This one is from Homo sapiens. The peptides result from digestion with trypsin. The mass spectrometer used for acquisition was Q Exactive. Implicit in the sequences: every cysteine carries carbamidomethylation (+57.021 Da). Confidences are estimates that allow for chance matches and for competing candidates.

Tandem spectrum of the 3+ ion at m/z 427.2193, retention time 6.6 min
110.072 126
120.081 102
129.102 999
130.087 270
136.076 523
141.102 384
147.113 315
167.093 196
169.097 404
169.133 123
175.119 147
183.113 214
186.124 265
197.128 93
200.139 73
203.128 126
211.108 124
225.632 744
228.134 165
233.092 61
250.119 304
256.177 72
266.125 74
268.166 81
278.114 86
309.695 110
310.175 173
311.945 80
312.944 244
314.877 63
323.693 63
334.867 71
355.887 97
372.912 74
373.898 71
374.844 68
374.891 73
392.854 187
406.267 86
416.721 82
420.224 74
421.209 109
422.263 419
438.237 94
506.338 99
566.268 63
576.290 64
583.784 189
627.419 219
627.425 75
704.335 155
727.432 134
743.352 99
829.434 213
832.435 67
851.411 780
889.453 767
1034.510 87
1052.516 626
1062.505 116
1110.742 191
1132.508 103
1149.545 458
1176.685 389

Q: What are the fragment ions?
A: 147.113: y1 +K; 310.175: y2 +Y; 438.237: y3 +Q; 704.335: y5 +EH; 832.435: y6 +K; 416.721: y6++; 889.453: y7 +G; 1052.516: y8 +Y; 583.784: y9++ +N; 228.134: b2 +LN; 129.102: y1-H2O; 130.087: y1-NH3; 420.224: y3-H2O; 1034.510: y8-H2O; 1149.545: y9-NH3; 211.108: b2-NH3; 200.139: a2; 110.072: imm. H; 136.076: imm. Y

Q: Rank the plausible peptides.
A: LNYGKEHQYK - very strong

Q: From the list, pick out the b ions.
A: b2.

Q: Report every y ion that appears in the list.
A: y1, y2, y3, y5, y6, y7, y8 and y9.